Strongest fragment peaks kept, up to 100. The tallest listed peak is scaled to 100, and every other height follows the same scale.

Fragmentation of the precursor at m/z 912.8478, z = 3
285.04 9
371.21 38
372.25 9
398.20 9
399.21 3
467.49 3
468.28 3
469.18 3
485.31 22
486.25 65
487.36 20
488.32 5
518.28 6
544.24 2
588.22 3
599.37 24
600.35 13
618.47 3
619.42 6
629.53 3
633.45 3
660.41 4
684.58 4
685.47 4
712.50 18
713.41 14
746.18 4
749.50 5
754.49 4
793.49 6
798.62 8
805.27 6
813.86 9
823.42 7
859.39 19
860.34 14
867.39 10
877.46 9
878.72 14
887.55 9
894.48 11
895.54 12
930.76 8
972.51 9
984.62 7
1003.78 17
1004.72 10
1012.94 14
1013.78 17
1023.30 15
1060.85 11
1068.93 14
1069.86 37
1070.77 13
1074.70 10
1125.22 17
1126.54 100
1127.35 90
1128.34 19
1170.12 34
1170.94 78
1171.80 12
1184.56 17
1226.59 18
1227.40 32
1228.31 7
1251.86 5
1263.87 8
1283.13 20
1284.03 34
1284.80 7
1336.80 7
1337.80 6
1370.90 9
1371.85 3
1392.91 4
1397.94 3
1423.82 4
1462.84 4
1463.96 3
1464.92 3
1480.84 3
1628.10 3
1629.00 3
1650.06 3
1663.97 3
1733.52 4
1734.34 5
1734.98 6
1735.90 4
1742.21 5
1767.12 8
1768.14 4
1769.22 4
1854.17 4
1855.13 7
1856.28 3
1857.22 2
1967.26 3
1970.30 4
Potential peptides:
  [Carbamyl]-QLLSPGTALILLEAQAASGFLLDPVR (probable, 90%)
PTMs: carbamylation on the N-terminus
Chemical formula: C124H206N32O37
Monoisotopic mass: 2735.5222 Da
Precursor mass error: -0.2 ppm
Bonds covered: 13 of 25
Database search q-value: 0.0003
Measured neutral mass: 2735.522 Da
Fragment matches: b2 = 285.04 | y3 = 371.21 | y3 M+1 = 372.25 | b3 = 398.20 | b3 M+1 = 399.21 | b4 = 485.31 | y4 = 486.25 | y4 M+1 = 487.36 | y5 = 599.37 | y5 M+1 = 600.35 | y6 = 712.50 | b8-H2O = 793.49 | y7 = 859.39 | b17²⁺ = 867.39 | b19-H2O²⁺ = 930.76 | b20²⁺ = 1012.94 | b21-H2O²⁺ = 1060.85 | b21²⁺ = 1069.86 | y10 = 1074.70 | y22²⁺ or b22²⁺ = 1126.54 | y23²⁺ = 1170.12 | y24²⁺ = 1226.59 | b12 = 1263.87 | y25²⁺ = 1283.13 | b13 = 1392.91

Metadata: The study's record names Homo sapiens and Mus musculus. Recorded for this sample: method: CID, ion trap MS/MS peak list (MaxQuant). The digest was prepared with trypsin. Fragments were measured at unit resolution, so match them within 0.5 m/z.